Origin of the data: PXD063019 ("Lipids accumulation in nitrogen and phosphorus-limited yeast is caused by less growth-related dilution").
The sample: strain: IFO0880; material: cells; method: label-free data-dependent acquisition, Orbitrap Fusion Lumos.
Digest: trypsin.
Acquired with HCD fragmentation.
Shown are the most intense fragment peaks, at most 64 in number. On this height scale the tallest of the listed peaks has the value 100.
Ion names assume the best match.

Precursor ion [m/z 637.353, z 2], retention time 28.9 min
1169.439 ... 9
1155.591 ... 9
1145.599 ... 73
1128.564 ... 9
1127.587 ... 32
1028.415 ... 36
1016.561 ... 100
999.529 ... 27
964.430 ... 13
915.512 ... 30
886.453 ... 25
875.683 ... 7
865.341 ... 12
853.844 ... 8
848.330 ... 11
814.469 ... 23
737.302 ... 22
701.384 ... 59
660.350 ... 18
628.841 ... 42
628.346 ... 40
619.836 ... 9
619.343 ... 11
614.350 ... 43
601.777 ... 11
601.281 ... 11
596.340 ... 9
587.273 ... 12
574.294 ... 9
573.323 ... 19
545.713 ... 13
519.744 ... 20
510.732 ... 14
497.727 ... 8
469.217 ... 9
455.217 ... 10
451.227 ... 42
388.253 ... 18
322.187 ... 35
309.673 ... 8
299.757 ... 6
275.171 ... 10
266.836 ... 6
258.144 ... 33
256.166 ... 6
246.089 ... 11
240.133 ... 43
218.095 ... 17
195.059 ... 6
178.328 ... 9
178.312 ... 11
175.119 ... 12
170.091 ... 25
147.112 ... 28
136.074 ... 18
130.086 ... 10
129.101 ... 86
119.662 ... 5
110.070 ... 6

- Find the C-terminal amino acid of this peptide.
  Lysine [K].

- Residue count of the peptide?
  Number of residues: 11.

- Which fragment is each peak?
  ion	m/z
y_1	147.112
y_2	275.171
y_3	388.253
y_5	614.350
y_6	701.384
y_7	814.469
y_8	915.512
y_9	1016.561
y_10	1145.599
b_2	258.144
b_5	573.323
b_6	660.350
b_8	886.453
b_9	999.529
b_10	1127.587
y_1-18	129.101
y_1-17	130.086
y_5-18	596.340
y_10-17	1128.564
b_2-18	240.133
prec-18^2+	628.346
prec-17^2+	628.841

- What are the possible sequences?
  KETTLSPELQK
Estimated confidence: secure, 99%

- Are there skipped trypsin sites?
  n = 1; after K1.